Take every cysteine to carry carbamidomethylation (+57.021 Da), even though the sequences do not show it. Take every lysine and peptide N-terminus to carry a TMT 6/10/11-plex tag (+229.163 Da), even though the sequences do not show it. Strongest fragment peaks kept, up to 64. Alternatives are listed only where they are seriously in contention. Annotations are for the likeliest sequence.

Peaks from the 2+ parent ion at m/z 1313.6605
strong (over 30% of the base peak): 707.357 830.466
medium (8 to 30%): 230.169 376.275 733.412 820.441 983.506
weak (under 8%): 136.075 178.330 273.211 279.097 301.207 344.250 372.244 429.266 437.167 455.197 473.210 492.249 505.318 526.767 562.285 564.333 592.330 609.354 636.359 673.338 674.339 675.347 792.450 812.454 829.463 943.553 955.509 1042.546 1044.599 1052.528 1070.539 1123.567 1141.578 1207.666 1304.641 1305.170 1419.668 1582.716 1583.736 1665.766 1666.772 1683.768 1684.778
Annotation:
ion	m/z
y1	376.28
y2	505.32
y3	636.36
y4	733.41
y5	830.47
y6	943.55
y7	1044.60
y8	1207.67
b1	301.21
b2	372.24
b3	429.27
b4	592.33
b5	707.36
b6	820.44
b7	983.51
b8	1070.54
b9	1141.58
b10	1304.64
b11	1419.67
b12	1582.72
b13	1683.77
y5-H2O	812.45
b8-H2O	1052.53
b9-H2O	1123.57
b13-H2O	1665.77
a1	273.21
a2	344.25
a4	564.33
a6	792.45
a7	955.51
a8	1042.55
YD internal	279.10
SAYD internal	437.17
PPME internal	455.20
Y immonium	136.08
whole tag	230.17
b13-H2O isotope	1666.77
b13 isotope	1684.78
Call: AAGYDLYSAYDYTIPPMEK [firm]
Modified residues: only the fixed ones | Chemical formula: C116[13C]8H182N22[15N]2O36S | Intensity explained: 93% | Bonds covered: 18 of 18 | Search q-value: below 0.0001 | Organism: Homo sapiens

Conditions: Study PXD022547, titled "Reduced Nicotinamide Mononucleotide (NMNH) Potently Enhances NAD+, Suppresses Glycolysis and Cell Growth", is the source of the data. The sample originates from Homo sapiens. Enzyme used for proteolysis: trypsin. How were the spectra acquired? On Orbitrap Fusion Lumos, using HCD.